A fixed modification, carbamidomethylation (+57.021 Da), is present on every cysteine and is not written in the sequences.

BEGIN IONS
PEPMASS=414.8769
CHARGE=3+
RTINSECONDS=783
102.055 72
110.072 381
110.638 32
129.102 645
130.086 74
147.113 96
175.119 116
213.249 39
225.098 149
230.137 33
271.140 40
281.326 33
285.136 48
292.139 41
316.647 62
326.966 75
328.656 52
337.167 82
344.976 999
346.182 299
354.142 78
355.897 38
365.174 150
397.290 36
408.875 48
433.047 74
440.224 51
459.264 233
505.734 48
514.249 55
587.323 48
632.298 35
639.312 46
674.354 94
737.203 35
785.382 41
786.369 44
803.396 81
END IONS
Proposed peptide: SKSHESQLGNR
Assignment confidence: almost certain
Mods: none
Explained intensity: 40%
Bonds covered: 7 of 10
Protein match: Kinase suppressor of Ras 1 (Ksr1, Q61097)
Protein positions: 295-305
Species: Mus musculus
Neutral mass: 1241.609 Da
Order not fixed by the main ion series: S1-K2, S3-H4, G9-N10
Fragment annotation:
175.119 y1
346.182 y3
459.264 y4
230.137 y4++
587.323 y5
674.354 y6
803.396 y7
514.249 y9++
440.224 b4
285.136 b5++
328.656 b6++
785.382 y7-H2O
786.369 y7-NH3
505.734 y9-NH3++
408.875 precursor-H2O+++
354.142 int SHE
102.055 E immonium
110.072 H immonium

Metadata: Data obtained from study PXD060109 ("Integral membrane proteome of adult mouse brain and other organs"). Sample organism: Mus musculus. Conditions of this sample: genotype: wild type; material: intestine; extract: integral membrane fraction (carbonate-extracted); time: adult. Cleavage enzyme: trypsin.